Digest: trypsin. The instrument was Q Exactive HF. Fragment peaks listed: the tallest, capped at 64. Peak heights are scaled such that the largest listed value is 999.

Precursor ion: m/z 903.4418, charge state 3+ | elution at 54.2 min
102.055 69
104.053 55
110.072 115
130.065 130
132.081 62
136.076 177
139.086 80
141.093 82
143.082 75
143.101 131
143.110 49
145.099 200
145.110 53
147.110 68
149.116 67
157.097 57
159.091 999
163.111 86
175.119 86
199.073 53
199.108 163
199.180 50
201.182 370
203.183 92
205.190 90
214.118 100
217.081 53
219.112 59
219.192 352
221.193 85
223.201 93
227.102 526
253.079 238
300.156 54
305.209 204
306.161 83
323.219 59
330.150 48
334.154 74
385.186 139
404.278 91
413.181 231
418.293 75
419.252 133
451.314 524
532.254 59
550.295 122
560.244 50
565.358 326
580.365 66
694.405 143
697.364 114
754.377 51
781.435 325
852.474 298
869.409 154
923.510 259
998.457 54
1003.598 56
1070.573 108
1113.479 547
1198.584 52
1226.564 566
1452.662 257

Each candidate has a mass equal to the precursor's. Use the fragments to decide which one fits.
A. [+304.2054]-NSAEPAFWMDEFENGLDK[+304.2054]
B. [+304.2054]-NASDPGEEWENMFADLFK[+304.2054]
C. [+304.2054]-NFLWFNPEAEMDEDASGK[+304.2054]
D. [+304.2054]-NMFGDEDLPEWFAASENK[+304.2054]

D, peptide [+304.2054]-NMFGDEDLPEWFAASENK[+304.2054].

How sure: 99%
Interpreted peaks: E immonium at 102.055, M immonium at 104.053, int. AA at 143.082, W immonium at 159.091, int. SE-H2O at 199.073, int. PE-CO at 199.108, int. SE at 217.081, int. FA at 219.112, int. PE at 227.102, int. WF-CO at 306.161, int. WF at 334.154, int. PEW at 413.181, b(1)+ at 419.252, y(1)+ at 451.314, b(2)+ at 550.295, y(2)+ at 565.358, y(3)+ at 694.405, b(3)+ at 697.364, b(4)+ at 754.377, y(4)+ at 781.435, y(5)+ at 852.474, b(5)+ at 869.409, y(6)+ at 923.510, b(6)+ at 998.457, y(7)+ at 1070.573, b(7)+ at 1113.479, b(8)+ at 1226.564, b(10)+ at 1452.662